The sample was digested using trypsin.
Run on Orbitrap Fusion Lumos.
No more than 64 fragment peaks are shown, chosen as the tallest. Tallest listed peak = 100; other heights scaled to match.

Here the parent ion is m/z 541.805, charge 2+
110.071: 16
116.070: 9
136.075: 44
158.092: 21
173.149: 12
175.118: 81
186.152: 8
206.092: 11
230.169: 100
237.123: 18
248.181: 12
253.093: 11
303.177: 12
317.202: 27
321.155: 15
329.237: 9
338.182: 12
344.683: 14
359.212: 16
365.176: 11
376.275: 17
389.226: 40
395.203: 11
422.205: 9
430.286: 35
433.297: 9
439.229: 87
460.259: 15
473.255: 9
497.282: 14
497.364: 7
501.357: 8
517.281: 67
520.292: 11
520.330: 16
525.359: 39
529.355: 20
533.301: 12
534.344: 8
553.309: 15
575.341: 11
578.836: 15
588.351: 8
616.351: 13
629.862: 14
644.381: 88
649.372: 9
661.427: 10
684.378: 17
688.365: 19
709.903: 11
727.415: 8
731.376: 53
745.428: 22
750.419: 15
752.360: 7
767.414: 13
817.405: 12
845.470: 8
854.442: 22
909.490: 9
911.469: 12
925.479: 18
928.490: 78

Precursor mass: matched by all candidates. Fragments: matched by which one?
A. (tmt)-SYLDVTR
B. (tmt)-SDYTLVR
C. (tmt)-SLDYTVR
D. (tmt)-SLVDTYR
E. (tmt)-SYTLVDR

(D)

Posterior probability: 98%
Assignments: {"imm. Y": 136.075, "y1-NH3+": 158.092, "y1+": 175.118, "tag ion": 230.169, "b1+": 317.202, "y2-NH3+": 321.155, "y2+": 338.182, "y3-NH3+": 422.205, "b2+": 430.286, "y3+": 439.229, "a3+": 501.357, "b3+": 529.355, "b4+": 644.381, "b5-H2O+": 727.415, "b5+": 745.428}